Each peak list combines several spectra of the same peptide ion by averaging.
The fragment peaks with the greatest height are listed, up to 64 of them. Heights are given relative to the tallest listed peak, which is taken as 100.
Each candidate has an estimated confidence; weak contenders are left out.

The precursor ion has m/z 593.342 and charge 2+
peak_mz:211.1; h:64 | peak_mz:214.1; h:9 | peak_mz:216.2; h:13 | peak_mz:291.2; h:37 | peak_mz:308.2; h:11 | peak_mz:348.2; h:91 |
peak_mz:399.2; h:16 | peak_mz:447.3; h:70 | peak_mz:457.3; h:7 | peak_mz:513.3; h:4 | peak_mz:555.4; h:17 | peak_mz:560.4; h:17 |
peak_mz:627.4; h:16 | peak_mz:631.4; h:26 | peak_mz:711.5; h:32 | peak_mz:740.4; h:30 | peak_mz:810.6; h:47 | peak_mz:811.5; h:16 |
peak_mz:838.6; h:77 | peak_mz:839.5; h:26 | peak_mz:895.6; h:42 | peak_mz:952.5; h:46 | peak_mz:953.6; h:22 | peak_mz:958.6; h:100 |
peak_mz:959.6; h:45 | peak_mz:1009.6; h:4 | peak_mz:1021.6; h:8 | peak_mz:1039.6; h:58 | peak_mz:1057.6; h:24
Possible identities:
1. ARPMVAIVGGSK | near certain, 99%
Formula: C51H92N16O14S; Calculated monoisotopic mass: 1184.6700 Da; Bond coverage: 8 of 11; Taxon: Escherichia coli; Residues whose order the peaks leave open: A1-R2, P3-V5
What each peak is: b2-NH3 211.1 | y2-H2O 216.2 | y3 291.2 | b3-NH3 308.2 | y4 348.2 | y5 447.3 | b5 555.4 | y6 560.4 | y7 631.4 | b8 838.6 | b8 isotope 839.5 | b9 895.6 | b10 952.5 | b10 isotope 953.6 | y10 958.6 | y10 isotope 959.6 | b11-H2O 1021.6 | b11 1039.6

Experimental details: The sample material stems from Escherichia coli. Fragmentation used: HCD. Fragments were measured at unit resolution, so match them within 0.5 m/z.